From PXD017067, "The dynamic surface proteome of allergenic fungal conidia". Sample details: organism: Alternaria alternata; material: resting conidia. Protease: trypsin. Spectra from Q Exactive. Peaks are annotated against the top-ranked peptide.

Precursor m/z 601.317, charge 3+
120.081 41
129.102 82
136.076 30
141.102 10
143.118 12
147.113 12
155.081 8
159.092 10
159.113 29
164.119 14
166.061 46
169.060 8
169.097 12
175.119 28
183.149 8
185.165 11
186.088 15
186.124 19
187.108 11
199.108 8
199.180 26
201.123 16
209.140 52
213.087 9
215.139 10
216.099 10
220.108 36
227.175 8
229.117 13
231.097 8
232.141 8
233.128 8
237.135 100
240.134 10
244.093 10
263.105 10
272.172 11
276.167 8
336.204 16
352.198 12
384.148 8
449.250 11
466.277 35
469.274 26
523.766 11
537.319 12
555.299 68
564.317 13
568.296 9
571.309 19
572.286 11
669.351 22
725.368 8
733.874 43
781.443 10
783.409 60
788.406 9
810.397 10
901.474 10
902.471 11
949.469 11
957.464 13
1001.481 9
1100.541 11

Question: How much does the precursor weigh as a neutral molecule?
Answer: 1800.929 Da [(m/z − 1.00728) × 3].

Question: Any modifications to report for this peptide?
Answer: No modifications to list.

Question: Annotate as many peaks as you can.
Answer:
- 141.102: AP-CO internal
- 169.097: AP internal
- 175.119: y1
- 201.123: VE-CO internal
- 209.140: a2
- 229.117: VE internal
- 233.128: b4++
- 237.135: b2
- 272.172: y2
- 336.204: b3
- 352.198: y3-NH3
- 449.250: y4-NH3
- 466.277: y4
- 469.274: y8++
- 537.319: y5
- 555.299: y10++
- 568.296: y15+++
- 669.351: y12++
- 725.368: y13-NH3++
- 733.874: y13++
- 781.443: y7
- 783.409: y14++
- 901.474: prec++

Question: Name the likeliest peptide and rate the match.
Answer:
  VHVELDGDRMLAPPPR, firm